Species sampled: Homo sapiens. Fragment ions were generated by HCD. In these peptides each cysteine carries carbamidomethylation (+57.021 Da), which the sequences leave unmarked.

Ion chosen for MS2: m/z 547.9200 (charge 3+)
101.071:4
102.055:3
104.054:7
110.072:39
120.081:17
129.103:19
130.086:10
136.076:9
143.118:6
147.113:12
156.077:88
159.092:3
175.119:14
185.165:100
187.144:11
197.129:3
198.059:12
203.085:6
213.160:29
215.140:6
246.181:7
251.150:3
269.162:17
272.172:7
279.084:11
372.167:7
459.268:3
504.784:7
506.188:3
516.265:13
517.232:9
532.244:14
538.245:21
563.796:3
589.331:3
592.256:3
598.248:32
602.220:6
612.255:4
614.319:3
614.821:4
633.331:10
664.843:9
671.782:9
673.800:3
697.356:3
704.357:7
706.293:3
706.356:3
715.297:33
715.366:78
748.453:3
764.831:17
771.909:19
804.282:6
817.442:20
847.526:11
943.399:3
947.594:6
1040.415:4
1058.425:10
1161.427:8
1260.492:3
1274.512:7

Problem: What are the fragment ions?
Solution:
mz,ion
102.055,imm. E
110.072,imm. H
120.081,imm. F
156.077,y1
185.165,a2
213.160,b2
251.150,y2-H2O
269.162,y2
372.167,internal-SFH
598.248,y10^2+
671.782,y11^2+
706.293,y12-H2O^2+
715.297,y12^2+
764.831,y13^2+
943.399,y8
1040.415,y9-H2O
1058.425,y9
1260.492,b11

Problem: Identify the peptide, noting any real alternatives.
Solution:
1. LVSFHDDSDEDLLH (0.99)

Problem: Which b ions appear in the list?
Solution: b2 and b11.